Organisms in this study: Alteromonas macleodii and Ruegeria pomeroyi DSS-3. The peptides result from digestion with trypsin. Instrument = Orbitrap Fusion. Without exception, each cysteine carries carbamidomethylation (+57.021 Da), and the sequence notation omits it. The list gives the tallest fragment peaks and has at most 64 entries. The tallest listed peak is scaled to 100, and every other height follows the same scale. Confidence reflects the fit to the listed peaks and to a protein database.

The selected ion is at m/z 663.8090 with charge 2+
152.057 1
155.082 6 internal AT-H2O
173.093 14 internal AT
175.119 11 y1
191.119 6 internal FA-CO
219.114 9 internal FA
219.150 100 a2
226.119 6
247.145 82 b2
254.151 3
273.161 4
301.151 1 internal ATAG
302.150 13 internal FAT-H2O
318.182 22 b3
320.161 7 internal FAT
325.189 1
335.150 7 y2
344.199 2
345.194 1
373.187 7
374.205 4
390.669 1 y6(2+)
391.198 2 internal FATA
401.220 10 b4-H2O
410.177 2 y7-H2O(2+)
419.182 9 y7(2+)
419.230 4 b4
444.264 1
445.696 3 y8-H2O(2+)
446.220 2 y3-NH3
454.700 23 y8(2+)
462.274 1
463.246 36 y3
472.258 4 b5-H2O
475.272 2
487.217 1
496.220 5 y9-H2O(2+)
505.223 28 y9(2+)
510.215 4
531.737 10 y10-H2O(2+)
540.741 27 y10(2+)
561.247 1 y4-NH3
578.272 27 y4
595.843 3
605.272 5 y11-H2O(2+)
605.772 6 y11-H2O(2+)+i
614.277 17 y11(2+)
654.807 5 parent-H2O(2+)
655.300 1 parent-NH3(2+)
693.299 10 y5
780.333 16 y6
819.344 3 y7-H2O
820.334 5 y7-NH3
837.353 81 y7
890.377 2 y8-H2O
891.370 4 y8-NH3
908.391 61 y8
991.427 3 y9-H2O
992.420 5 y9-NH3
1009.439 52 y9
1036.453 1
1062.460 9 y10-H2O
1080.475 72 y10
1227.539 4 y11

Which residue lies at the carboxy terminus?
Arginine, i.e. R.

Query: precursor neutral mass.
1325.603 Da, which is the difference m/z − 1.00728 multiplied by 2.

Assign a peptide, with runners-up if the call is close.
VFATAGSDDKCR (prob. 0.99)

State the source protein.
Alcohol dehydrogenase, zinc-containing (SPO0231, Q5LX27, Ruegeria pomeroyi), residues 171 to 182.

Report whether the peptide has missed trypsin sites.
Missed cleavage count: 1; located after K10.

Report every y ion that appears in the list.
y1, y2, y3, y4, y5, y6, y7, y8, y9, y10 and y11.